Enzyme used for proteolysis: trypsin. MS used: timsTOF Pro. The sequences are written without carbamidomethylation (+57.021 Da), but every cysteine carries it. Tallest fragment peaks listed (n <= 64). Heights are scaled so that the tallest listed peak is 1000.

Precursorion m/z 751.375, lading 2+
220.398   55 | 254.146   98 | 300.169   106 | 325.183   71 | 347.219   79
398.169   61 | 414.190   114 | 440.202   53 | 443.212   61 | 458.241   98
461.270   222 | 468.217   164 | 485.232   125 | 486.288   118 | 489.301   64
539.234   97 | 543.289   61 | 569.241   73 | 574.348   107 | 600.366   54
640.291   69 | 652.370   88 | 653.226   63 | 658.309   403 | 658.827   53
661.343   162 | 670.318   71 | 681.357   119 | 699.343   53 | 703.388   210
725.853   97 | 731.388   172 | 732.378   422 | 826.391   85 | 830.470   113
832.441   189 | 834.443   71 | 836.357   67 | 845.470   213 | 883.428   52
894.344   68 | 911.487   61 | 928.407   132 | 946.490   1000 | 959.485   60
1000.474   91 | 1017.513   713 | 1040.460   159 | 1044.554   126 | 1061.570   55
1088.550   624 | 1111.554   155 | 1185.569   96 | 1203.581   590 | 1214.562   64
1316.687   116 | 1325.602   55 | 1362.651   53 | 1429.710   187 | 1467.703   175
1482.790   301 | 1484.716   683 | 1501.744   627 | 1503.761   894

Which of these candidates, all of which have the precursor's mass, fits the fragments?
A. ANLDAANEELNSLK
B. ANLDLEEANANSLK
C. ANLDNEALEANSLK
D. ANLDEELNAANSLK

ANLDAANEELNSLK (A).

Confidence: 99%
Fragment matches: y4 (461.270), b5-NH3 (468.217), b5 (485.232), y5 (574.348), y12^2 (658.827), b7 (670.318), y6 (703.388), y7 (832.441), b9 (928.407), y8 (946.490), y9 (1017.513), y10 (1088.550), y11-H2O (1185.569), y11 (1203.581), y12 (1316.687), parent (1501.744)